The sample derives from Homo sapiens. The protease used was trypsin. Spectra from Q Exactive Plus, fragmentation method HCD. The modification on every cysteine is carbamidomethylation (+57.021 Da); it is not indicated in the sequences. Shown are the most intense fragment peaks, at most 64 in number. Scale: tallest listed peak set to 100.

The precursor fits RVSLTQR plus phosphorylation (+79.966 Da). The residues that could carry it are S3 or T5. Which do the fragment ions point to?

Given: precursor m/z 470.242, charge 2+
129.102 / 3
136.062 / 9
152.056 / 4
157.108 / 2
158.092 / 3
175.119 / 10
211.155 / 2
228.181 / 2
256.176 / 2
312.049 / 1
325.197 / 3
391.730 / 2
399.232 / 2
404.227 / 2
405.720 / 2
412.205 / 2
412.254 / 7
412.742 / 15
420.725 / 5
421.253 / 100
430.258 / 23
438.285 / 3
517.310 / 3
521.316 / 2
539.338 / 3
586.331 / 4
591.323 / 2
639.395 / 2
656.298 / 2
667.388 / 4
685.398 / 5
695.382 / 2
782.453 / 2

Looking at y3 at 404.227 and y4 at 517.310, the match is with S3, not with T5. The peptide is RVS[Phospho]LTQR; the site is S3.

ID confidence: very high, 99%
Interpreted peaks: y1 (175.119); y3 (404.227); y4 (517.310); b2 (256.176); y1-H2O (157.108); y1-NH3 (158.092); y5-H3PO4 (586.331); y6-H3PO4 (685.398); b3-H3PO4 (325.197); b4-H3PO4 (438.285); b5-H3PO4 (539.338); b6-H3PO4 (667.388); a2 (228.181); parent-H3PO4++ (421.253)